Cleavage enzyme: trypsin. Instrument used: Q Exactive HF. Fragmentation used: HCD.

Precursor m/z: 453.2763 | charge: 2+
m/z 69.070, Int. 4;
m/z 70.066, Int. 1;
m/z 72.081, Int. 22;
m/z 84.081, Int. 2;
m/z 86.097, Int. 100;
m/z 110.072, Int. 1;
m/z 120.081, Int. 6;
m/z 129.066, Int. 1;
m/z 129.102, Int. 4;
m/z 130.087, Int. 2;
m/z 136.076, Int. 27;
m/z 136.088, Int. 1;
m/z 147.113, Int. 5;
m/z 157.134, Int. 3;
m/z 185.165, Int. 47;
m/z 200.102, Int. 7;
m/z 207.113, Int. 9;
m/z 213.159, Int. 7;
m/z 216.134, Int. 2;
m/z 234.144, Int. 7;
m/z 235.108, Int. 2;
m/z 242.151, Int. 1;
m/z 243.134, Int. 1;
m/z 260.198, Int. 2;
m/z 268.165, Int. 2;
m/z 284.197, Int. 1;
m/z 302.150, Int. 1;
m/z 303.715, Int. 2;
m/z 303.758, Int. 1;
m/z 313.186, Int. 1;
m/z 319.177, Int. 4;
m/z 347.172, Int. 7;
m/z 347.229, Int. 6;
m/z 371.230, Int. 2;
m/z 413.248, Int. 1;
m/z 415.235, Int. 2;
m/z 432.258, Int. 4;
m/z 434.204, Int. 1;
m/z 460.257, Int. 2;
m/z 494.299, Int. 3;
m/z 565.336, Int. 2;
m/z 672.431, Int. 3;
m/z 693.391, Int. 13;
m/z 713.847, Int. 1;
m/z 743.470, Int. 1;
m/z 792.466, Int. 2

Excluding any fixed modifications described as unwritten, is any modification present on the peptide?
None.

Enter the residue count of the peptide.
9 amino acid residues.

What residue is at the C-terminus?
K = lysine.

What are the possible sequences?
#1 IVGAAFLSK, probability 99%

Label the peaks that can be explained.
[(72.08, "imm V"), (84.08, "imm K-NH3"), (86.10, "imm L/I"), (120.08, "imm F"), (129.07, "internal GA"), (129.10, "y1-H2O+"), (130.09, "y1-NH3+"), (147.11, "y1+"), (185.17, "a2+"), (200.10, "internal GAA"), (213.16, "b2+"), (216.13, "y2-H2O+"), (234.14, "y2+"), (347.17, "internal GAAF"), (347.23, "y3+"), (494.30, "y4+"), (565.34, "y5+"), (693.39, "y7+"), (792.47, "y8+")]

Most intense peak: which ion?
Peak at m/z 86.097, assigned imm L/I: the immonium ion of leucine or isoleucine.

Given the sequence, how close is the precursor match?
The calculated m/z is 453.2764, so the error is -0.2 ppm.

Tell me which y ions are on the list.
y1, y2, y3, y4, y5, y7 and y8.